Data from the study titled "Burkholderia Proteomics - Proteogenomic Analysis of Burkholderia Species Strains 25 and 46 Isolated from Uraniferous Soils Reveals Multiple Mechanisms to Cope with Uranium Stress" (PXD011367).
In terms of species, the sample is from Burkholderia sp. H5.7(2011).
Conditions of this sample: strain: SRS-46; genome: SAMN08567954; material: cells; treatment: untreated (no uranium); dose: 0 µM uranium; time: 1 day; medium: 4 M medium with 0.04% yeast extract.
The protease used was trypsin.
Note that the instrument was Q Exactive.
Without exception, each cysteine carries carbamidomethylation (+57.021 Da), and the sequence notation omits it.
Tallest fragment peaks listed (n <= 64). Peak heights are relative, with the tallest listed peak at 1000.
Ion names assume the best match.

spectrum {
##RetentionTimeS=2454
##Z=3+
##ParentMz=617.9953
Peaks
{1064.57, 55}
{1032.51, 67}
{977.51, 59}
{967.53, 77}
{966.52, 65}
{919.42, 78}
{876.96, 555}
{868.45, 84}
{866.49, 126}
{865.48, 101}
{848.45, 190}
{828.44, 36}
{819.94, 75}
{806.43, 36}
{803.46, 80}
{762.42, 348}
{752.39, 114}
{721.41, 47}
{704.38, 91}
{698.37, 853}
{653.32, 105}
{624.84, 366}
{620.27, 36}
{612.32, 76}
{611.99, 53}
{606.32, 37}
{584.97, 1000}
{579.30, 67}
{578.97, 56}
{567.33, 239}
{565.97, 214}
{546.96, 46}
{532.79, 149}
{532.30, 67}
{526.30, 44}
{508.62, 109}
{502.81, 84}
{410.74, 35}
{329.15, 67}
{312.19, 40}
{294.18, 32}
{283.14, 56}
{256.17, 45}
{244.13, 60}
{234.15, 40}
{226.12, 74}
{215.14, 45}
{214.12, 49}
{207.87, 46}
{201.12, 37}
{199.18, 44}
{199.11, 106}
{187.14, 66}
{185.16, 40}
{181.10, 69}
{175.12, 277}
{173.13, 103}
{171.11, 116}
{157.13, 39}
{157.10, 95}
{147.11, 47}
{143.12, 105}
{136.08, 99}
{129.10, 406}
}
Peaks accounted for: 175.12 y1 +R, 721.41 y5, 410.74 y6(2+) +V, 502.81 y8(2+) +AI, 567.33 y9(2+) +E, 624.84 y10(2+) +D, 698.37 y11(2+) +F, 762.42 y12(2+) +K, 819.94 y13(2+) +D, 546.96 y13(3+), 848.45 y14(2+) +G, 565.97 y14(3+), 876.96 y15(2+) +G, 584.97 y15(3+), 157.10 b2 +VG, 214.12 b3 +G, 329.15 b4 +D, 919.42 b9, 1032.51 b10 +I, 704.38 y5-NH3, 803.46 y6-NH3, 868.45 y15-NH3(2+), 129.10 a2, 611.99 precursor-H2O(3+), 612.32 precursor-NH3(3+), 244.13 int. DK, 136.08 Y immonium
Putative peptide: VGGDKFDEAIVNYIRR
Est. probability: 99%
Alternative assignments: none
Modified residues: none
Mass error: +0.1 ppm
Intensity explained: 69%
Bonds covered: 12 of 15
Residues whose order the peaks leave open: N12-R15